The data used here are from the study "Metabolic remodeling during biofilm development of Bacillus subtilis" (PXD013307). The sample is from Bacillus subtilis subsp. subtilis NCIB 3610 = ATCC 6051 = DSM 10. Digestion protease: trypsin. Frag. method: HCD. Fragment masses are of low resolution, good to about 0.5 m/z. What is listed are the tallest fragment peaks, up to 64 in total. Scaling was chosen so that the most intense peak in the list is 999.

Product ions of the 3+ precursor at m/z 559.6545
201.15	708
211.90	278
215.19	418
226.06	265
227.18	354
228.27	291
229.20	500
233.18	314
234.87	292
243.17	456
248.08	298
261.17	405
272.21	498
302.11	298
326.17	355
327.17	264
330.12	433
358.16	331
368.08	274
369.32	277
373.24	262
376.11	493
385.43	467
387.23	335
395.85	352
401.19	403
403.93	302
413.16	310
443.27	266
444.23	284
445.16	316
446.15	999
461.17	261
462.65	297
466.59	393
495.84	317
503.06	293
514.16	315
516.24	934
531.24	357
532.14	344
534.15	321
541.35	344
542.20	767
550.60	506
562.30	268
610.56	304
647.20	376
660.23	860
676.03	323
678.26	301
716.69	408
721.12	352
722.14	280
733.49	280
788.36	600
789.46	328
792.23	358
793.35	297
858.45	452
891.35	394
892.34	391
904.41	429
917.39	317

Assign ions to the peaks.
  446.15 y4+
  516.24 y9++
  660.23 y6+
  788.36 y7+
  376.11 b3+
  647.20 b6+
  789.46 y7+ isotope
  917.39 y8+
  445.16 b8++
  461.17 a4+

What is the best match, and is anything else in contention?
LDFLSALEQTISLVK, 98%

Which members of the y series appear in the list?
y4, y6, y7, y8 and y9.

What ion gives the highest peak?
m/z 446.15, ion y4+, the last 4 residues (SLVK), charge 1+.

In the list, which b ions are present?
b3, b6 and b8.